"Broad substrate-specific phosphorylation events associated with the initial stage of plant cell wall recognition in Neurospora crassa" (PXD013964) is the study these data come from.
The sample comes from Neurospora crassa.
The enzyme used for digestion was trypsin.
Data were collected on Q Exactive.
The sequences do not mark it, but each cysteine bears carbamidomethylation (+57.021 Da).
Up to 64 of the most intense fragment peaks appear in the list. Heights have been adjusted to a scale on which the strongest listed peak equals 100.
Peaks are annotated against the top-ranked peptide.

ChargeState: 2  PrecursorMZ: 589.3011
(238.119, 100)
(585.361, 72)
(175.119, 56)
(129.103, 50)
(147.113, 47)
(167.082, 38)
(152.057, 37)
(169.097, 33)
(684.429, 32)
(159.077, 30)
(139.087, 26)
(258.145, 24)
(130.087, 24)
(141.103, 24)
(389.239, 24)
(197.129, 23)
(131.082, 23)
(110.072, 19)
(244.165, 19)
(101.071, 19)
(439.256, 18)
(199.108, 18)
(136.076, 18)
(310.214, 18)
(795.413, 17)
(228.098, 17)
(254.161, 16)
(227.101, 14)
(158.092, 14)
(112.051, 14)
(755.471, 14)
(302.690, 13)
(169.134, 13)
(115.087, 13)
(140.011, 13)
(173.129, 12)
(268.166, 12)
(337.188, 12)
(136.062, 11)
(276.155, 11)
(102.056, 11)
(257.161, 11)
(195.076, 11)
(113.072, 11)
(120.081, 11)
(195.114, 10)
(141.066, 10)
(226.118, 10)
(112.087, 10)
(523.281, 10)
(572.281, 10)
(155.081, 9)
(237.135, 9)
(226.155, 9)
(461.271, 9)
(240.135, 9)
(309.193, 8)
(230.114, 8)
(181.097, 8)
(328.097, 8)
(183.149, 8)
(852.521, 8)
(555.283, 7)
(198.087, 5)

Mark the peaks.
147.11 y1 +K | 276.16 y2 +E | 389.24 y3 +L | 585.36 y5 +PV | 684.43 y6 +V | 755.47 y7 +A | 852.52 y8 +P | 159.08 b2 +SA | 129.10 y1-H2O | 130.09 y1-NH3 | 258.15 y2-H2O | 461.27 y9-H3PO4^2 | 141.07 b2-H2O | 228.10 b3-H3PO4 | 131.08 a2 | 268.17 int PAV | 310.21 int PVL | 439.26 int PVLE | 102.06 Imm-E

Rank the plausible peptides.
SAS[Phospho]PAVPVLEK
Match confidence: 90%

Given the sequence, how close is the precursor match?
Calc. m/z 589.2969, error +7.2 ppm.